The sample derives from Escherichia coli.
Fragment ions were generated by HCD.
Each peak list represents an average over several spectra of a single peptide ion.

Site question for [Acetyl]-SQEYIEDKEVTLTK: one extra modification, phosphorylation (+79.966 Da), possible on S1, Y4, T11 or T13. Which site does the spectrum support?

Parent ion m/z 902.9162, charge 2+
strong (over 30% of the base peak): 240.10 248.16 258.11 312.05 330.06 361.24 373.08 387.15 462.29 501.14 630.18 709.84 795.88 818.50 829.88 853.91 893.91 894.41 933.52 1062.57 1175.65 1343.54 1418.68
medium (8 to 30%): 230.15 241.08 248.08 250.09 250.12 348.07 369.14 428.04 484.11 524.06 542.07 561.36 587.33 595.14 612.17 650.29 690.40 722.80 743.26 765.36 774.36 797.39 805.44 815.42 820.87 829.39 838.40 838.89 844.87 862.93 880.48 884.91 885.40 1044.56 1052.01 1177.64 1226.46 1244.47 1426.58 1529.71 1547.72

Placement on Y4 fits b2 at 258.11, b3 at 387.15 and y11 at 1418.68; placement on S1 does not. What is seen for y4 at 462.29, b4 at 630.18 and y10 at 1175.65 fits Y4 and does not fit T11. A fit to y2 at 248.16, y4 at 462.29 and b4 at 630.18 is obtained with Y4 and not with T13. The site is Y4, and the peptide is written [Acetyl]-SQEY[Phospho]IEDKEVTLTK.

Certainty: 0.99
Peak assignments: 248.16 y2, 361.24 y3, 462.29 y4, 561.36 y5, 690.40 y6, 818.50 y7, 933.52 y8, 1062.57 y9, 1175.65 y10, 1418.68 y11, 709.84 y11++, 1547.72 y12, 774.36 y12++, 838.40 y13++, 258.11 b2, 387.15 b3, 630.18 b4, 743.26 b5, 1244.47 b9, 1343.54 b10, 722.80 b11++, 230.15 y2-H2O, 1044.56 y9-H2O, 1529.71 y12-H2O, 765.36 y12-H2O++, 829.39 y13-H2O++, 240.10 b2-H2O, 241.08 b2-NH3, 369.14 b3-H2O, 612.17 b4-H2O, 1226.46 b9-H2O, 1426.58 b11-H2O, 893.91 prec-H2O++, 894.41 prec-NH3++, 373.08 int. EY[Phospho], 501.14 int. QEY[Phospho], 838.89 y13++ isotope